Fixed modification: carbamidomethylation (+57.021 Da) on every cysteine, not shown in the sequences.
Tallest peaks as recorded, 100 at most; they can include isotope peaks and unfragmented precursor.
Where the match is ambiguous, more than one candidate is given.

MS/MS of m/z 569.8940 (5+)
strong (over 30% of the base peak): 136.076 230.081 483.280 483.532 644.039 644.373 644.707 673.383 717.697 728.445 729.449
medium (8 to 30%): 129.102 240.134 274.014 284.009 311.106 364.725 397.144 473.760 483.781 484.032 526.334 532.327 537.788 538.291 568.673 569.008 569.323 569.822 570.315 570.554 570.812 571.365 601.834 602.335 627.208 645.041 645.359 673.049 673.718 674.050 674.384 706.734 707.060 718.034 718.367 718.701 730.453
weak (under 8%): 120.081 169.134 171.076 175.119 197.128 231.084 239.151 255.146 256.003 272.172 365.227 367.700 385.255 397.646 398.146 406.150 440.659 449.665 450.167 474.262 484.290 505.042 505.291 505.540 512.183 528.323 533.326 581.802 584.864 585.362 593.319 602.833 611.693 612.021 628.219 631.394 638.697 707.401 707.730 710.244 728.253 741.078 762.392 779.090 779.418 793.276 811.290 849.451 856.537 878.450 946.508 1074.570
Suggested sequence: YM[+15.9949]NSDTTSPELREHLAQKPVFLPR - 0.99
Mods: oxidation on M2
Calculated monoisotopic mass: 2844.4229 Da
Intensity explained: 50%
Backbone bonds with an ion: 16 of 23
Protein's organism: Homo sapiens
Neutral mass: 2844.434 Da
Assignments: 175.119: y1 | 272.172: y2 | 385.255: y3 | 532.327: y4 | 631.394: y5 | 728.445: y6 | 364.725: y6²⁺ | 856.537: y7 | 528.323: y9²⁺ | 584.864: y10²⁺ | 611.693: y15³⁺ | 644.039: y16³⁺ | 673.049: y17³⁺ | 706.734: y18³⁺ | 311.106: b2 | 512.183: b4 | 627.208: b5 | 728.253: b6 | 255.146: y2-NH3 | 484.290: y8-NH3²⁺ | 710.244: b6-H2O | 811.290: b7-H2O | 169.134: int. PV-CO | 197.128: int. PV | 762.392: int. PELREH | 120.081: Imm-F | 136.076: Imm-Y | 365.227: y6²⁺+i | 533.326: y4+i | 585.362: y10²⁺+i | 612.021: y15³⁺+i | 644.373: y16³⁺+i | 644.707: y16³⁺+2i | 645.041: y16³⁺+3i | 673.383: y17³⁺+i | 673.718: y17³⁺+2i | 674.050: y17³⁺+3i | 729.449: y6+i | 730.453: y6+2i

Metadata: Source species: Homo sapiens. Protease for the digest: trypsin. Precursor fragmentation: HCD.